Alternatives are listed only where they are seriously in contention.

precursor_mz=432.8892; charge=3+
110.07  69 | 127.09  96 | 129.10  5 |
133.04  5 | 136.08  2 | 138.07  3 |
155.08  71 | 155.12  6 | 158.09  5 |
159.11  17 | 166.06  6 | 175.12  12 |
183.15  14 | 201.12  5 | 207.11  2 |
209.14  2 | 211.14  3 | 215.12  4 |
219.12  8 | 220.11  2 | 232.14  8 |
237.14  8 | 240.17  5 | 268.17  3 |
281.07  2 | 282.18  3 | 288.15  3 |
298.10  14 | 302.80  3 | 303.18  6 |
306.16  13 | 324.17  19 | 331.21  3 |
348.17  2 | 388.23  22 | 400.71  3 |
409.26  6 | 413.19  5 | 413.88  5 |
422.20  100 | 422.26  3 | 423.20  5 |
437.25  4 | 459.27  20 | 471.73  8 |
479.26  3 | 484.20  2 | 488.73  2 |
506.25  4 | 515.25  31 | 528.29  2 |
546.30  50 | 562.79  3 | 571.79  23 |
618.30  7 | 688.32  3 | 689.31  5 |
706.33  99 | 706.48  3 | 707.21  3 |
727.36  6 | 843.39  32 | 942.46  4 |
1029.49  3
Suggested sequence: GPISVHC[Carbamidomethyl]SAGVGR - 0.99
Modified residues: carbamidomethylation on C7; Chemical formula: C53H89N19O17S; Calculated monoisotopic mass: 1295.6405 Da; Error: +4.1 ppm; Explained intensity: 88%; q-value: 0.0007; Specificity: one end was not made by the enzyme
Fragment matches:
ion	m/z
Imm-H	110.07
a2+	127.09
Imm-C(cam)	133.04
b2+	155.08
y1-NH3+	158.09
y1+	175.12
int(PI-CO)	183.15
int(IS)	201.12
int(VH-CO)	209.14
int(PI)	211.14
y2-NH3+	215.12
y2+	232.14
int(VH)	237.14
a3+	240.17
b3+	268.17
int(HC[Carbamidomethyl])	298.10
int(SVH-H2O)	306.16
int(SVH)	324.17
y3+	331.21
y4+	388.23
y8-H2O++	413.19
y12+++	413.88
y8++	422.20
int(ISVH)	437.25
y5+	459.27
y9++	471.73
int(SVHC[Carbamidomethyl])	484.20
y10-H2O++	506.25
y10++	515.25
y6-H2O+	528.29
y6+	546.30
y11-H2O++	562.79
y11++	571.79
y7-H2O+	688.32
y7-NH3+	689.31
y7+	706.33
y8+	843.39
y9+	942.46
y10+	1029.49

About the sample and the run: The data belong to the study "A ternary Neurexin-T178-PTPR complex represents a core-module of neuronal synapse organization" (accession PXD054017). The study's record names Mus musculus and Rattus norvegicus. The protease here was trypsin. Ions fragmented via HCD.